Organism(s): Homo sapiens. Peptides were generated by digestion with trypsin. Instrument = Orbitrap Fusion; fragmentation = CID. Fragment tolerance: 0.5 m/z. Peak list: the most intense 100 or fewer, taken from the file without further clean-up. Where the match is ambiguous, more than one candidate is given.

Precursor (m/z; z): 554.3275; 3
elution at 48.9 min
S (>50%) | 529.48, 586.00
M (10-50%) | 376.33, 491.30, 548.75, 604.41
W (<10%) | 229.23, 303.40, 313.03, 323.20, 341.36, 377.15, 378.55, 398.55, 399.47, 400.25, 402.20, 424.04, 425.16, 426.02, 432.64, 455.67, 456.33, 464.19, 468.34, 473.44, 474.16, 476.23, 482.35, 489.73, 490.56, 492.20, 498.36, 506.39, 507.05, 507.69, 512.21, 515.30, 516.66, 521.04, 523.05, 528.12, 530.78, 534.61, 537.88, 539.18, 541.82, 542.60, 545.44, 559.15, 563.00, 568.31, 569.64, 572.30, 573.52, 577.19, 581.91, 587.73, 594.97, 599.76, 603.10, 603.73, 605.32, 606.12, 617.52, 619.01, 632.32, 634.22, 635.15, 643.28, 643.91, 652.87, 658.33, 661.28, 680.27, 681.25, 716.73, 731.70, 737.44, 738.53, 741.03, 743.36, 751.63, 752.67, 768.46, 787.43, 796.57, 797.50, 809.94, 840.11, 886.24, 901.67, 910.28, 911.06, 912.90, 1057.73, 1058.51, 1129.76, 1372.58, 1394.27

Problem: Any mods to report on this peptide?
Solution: Yes, it is modified: a TMT 6/10/11-plex tag on the N-terminus and a TMT 6/10/11-plex tag on K11.

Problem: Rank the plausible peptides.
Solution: [TMT6plex]-GIPALDNFLDK[TMT6plex] (confidence 99%)

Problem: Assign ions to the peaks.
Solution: b5 2+ (341.36), y1 (376.33), y1 isotope (377.15), b2 (400.25), b7 2+ (455.67), y2 (491.30), y2 isotope (492.20), b8 2+ (529.48), parent-H2O 3+ (548.75), b4 (568.31), b9-H2O 2+ (577.19), b9 2+ (586.00), y3 (604.41), y3 isotope (605.32), b10 2+ (643.28), y4 (751.63), b6 (796.57), b6 isotope (797.50)